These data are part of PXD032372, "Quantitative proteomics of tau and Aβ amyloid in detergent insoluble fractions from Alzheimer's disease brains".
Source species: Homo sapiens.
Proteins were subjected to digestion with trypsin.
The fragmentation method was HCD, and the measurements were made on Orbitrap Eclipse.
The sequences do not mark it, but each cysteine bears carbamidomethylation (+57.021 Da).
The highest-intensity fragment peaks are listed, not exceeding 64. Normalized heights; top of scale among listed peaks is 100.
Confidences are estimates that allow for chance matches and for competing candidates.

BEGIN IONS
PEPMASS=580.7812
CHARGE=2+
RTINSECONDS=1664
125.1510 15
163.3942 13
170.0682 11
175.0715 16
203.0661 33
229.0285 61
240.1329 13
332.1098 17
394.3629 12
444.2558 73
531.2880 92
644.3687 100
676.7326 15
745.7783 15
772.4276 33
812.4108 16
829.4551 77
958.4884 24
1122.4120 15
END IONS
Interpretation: SDEGQLSPATR (near certain)
Modifications: none
Cleavages seen: 6 of 10
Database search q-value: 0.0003
Observed mass: 1159.548 Da
Residues the ladder does not order: S1-D2, P8-R11
Explained peaks:
175.0715	a2
203.0661	b2
332.1098	b3
444.2558	y4
531.2880	y5
644.3687	y6
772.4276	y7
812.4108	y8-NH3
829.4551	y8
958.4884	y9